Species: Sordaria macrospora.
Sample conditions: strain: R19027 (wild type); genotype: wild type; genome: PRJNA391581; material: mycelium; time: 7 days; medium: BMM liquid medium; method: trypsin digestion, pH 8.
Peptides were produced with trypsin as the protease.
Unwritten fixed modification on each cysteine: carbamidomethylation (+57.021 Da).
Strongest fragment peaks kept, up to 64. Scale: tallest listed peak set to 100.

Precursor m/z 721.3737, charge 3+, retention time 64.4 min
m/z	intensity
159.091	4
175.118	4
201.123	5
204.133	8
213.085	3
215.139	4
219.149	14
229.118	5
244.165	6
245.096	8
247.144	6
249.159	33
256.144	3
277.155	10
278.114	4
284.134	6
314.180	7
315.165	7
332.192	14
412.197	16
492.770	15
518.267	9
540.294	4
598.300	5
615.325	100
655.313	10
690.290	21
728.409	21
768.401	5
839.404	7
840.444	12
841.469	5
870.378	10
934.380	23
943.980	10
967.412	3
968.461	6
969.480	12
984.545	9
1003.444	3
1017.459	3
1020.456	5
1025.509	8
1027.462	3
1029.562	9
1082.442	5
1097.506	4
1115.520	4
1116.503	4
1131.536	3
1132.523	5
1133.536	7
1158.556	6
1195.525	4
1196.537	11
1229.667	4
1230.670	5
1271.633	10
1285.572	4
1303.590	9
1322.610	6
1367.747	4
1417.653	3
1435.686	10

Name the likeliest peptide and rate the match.
IYNNYQHSLSTLLPWQGK, 99%

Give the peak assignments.
204.133 is y2, 332.192 is y3, 518.267 is y4, 615.325 is y5, 728.409 is y6, 1029.562 is y9, 1229.667 is y11, 277.155 is b2, 1020.456 is b8, 1133.536 is b9, 314.180 is y3-H2O, 315.165 is y3-NH3, 598.300 is y5-NH3, 1003.444 is b8-NH3, 1115.520 is b9-H2O, 1116.503 is b9-NH3, 1303.590 is b11-H2O, 1417.653 is b12-NH3, 249.159 is a2, 201.123 is internal SL, 215.139 is internal TL, 278.114 is internal YN, 412.197 is internal PWQ, 159.091 is immonium W, 1230.670 is y11 M+1

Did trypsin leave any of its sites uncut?
Zero missed sites.